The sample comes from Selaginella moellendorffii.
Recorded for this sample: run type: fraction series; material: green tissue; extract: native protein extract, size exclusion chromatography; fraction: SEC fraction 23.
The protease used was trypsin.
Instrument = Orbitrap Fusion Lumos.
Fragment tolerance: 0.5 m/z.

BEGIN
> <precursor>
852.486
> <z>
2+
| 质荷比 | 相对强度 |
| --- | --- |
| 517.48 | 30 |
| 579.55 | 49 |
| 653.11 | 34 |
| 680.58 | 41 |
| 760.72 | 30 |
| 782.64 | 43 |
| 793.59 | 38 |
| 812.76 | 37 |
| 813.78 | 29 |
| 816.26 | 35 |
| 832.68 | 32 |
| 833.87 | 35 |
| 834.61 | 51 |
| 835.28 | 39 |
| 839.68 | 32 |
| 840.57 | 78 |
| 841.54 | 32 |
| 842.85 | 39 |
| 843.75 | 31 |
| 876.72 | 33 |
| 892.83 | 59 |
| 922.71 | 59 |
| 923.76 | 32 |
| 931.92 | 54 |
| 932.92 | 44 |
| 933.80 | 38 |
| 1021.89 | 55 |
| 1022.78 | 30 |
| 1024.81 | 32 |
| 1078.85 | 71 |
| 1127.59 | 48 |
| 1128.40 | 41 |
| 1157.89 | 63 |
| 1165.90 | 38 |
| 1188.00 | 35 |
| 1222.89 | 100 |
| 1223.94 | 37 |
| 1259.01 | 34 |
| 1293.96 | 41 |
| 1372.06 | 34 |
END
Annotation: 517.48 [y5] | 680.58 [y6] | 760.72 [y15++] | 782.64 [b9] | 793.59 [y7] | 922.71 [y8] | 923.76 [y8 isotope] | 1021.89 [y9] | 1022.78 [y9 isotope] | 1024.81 [b11] | 1078.85 [y10] | 1165.90 [y11] | 1188.00 [b12] | 1222.89 [y12] | 1223.94 [y12 isotope] | 1259.01 [b13] | 1293.96 [y13] | 1372.06 [b14]
Best candidate: AILLAGSGVELYAIASR (prob. 99%)
Chemical formula: C77H130N20O23 | Theoretical neutral mass: 1702.9618 Da | Explained intensity: 46% | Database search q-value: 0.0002 | Observed mass: 1702.957 Da